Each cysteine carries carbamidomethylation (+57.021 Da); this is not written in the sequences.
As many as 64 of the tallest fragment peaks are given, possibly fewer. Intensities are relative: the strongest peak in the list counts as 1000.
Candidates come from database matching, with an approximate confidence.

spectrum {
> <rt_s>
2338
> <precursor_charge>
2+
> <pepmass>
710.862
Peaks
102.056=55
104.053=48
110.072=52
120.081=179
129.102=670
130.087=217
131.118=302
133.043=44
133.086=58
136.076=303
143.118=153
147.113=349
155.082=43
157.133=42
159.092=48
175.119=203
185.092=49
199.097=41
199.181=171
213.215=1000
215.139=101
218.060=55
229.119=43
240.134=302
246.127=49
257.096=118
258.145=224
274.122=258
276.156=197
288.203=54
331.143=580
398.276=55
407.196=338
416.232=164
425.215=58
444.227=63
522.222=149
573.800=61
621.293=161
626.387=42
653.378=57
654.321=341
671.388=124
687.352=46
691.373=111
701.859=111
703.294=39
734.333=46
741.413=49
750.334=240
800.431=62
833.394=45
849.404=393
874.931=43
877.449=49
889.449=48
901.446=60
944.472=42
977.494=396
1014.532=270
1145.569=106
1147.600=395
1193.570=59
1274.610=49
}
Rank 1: LCGLKVEVDMEK, probability 99%
Modified residues: only the fixed ones
Calculated mass: 1419.7102 Da
Intensity explained: 61%
Cleavages seen: 11 of 11
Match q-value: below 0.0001
Observed mass: 1419.709 Da
Peak labels:
102.056 → imm E
104.053 → imm M
129.102 → y1-H2O
130.087 → y1-NH3
133.043 → imm C(cam)
147.113 → y1
218.060 → int. CG
229.119 → int. VE
246.127 → a2
258.145 → y2-H2O
274.122 → b2
276.156 → y2
331.143 → b3
398.276 → int. GLKV
407.196 → y3
416.232 → a4
444.227 → b4
522.222 → y4
621.293 → y5
653.378 → b6-H2O
654.321 → y11++
671.388 → b6
701.859 → precursor-H2O++
750.334 → y6
800.431 → b7
849.404 → y7
977.494 → y8
1014.532 → b9
1145.569 → b10
1147.600 → y10
1274.610 → b11

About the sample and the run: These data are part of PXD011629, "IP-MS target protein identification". The sample: material: SDS-PAGE gel band of immunoprecipitate; treatment: immunoprecipitation with monoclonal antibody; extract: antibody pull-down, in-gel digest. Digestion of the proteins employed trypsin. Fragmented using HCD.